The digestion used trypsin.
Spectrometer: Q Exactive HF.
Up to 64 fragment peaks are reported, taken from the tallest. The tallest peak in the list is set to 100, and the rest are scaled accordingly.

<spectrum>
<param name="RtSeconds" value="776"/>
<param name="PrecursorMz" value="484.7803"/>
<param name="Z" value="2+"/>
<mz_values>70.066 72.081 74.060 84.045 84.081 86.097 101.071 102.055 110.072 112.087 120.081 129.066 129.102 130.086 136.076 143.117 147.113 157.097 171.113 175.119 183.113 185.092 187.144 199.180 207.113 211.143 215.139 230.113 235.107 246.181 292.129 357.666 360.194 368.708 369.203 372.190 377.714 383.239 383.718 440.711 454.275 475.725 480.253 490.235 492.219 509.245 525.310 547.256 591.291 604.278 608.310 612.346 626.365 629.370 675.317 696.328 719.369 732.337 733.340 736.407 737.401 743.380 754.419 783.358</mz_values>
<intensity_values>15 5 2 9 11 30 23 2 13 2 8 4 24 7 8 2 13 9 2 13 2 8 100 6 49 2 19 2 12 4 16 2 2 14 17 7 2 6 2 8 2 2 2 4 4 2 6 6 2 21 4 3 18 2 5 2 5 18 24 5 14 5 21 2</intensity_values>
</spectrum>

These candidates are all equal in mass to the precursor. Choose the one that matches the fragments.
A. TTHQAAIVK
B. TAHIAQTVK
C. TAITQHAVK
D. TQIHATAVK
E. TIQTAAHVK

Candidate E.

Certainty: very strong, 99%
Fragment matches: {"147.113": "y1", "246.181": "y2", "383.239": "y3", "454.275": "y4", "525.310": "y5", "626.365": "y6", "754.419": "y7", "377.714": "y7 2+", "215.139": "b2", "129.102": "y1-H2O", "130.086": "y1-NH3", "736.407": "y7-H2O", "737.401": "y7-NH3", "368.708": "y7-H2O 2+", "369.203": "y7-NH3 2+", "74.060": "a1", "187.144": "a2", "230.113": "int(QT)", "372.190": "int(QTAA)", "72.081": "imm(V)", "84.045": "imm(Q-NH3)", "84.081": "imm(K-NH3)", "86.097": "imm(L/I)", "101.071": "imm(Q)", "110.072": "imm(H)"}
Probable second peptide in the scan: SFGAGGGGGGSR/2 at m/z 483.72, with y1 175.119, b2 235.107, b3 292.129, y6 490.235, y7 547.256, y8 604.278, y9 675.317, y10 732.337